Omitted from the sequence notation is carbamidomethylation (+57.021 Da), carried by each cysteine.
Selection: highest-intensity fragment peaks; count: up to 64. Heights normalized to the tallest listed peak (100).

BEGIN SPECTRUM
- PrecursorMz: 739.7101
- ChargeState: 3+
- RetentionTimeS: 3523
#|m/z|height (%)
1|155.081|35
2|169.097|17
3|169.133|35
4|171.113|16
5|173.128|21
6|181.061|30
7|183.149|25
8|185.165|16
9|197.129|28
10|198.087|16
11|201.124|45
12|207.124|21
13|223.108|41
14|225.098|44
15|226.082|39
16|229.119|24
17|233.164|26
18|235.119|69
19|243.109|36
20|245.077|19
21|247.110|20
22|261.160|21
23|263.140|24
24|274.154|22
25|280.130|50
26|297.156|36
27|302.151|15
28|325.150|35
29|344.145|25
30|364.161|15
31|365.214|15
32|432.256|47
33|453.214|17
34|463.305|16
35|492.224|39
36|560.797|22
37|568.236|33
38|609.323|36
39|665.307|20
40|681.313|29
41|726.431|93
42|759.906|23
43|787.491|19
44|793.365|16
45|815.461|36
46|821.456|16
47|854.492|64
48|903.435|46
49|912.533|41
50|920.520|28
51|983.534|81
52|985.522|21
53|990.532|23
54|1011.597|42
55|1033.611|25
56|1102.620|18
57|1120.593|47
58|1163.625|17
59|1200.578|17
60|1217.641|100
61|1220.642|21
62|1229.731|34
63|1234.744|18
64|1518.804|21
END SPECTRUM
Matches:
  QNVEDLPGFPHEQPIIRPM, probability 90%
PTMs: none; Elemental formula: C99H153N27O29S; Monoisotopic mass: 2216.1048 Da; Backbone bonds with an ion: 8 of 18; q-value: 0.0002; From protein: dihydroxy-acid dehydratase (MMYC01_201742, A0A175WD94); Protein's organism: Madurella mycetomatis; Precursor neutral mass: 2216.108 Da
Peak assignments:
225.098 → b2-H2O
226.082 → b2-NH3
243.109 → b2
247.110 → y2
302.151 → internal-PGF
325.150 → b3-NH3
344.145 → internal-VED
364.161 → internal-PHE
453.214 → b4-H2O
492.224 → internal-PHEQ
560.797 → y9^2
568.236 → b5-H2O
609.323 → y10^2
665.307 → internal-PGFPHE
681.313 → b6-H2O
726.431 → y6
759.906 → y13^2
854.492 → y7
983.534 → y8
1120.593 → y9
1217.641 → y10
1518.804 → y13

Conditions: The sample material stems from Madurella mycetomatis. Recorded for this sample: strain: MM55; material: mycelia; treatment: iron limitation; time: 7 days; medium: iron-deplete yeast nitrogen base with glucose and glutamine, pH 6.5; extract: SDS lysate, FASP tryptic digest. The peptides result from digestion with trypsin. The instrument in this experiment was Q Exactive; ions were fragmented by HCD.